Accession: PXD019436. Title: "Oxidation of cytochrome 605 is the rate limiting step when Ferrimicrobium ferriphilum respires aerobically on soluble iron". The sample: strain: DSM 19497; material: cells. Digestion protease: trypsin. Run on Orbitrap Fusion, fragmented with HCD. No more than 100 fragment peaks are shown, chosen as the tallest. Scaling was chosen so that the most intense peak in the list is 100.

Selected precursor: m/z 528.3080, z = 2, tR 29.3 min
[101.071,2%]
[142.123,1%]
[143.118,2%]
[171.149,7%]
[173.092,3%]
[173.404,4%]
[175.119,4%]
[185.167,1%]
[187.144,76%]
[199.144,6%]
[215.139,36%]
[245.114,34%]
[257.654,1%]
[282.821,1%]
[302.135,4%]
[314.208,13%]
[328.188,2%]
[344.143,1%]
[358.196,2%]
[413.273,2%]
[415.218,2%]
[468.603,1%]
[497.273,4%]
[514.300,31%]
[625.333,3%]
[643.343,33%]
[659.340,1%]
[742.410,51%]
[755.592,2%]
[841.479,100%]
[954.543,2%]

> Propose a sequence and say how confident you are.
- TIVVEPLER - 0.99

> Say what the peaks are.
{"y7": 841.479, "a2": 187.144, "y6": 742.410, "b2": 215.139, "y5": 643.343, "y4": 514.300, "b3": 314.208, "internal-VV-CO": 171.149, "internal-VV": 199.144, "y1": 175.119, "y4-NH3": 497.273, "y5-H2O": 625.333, "internal-VVE": 328.188, "b4": 413.273, "y4 2+": 257.654}

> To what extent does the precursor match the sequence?
Calculation gives m/z 528.3084, hence an error of -0.8 ppm.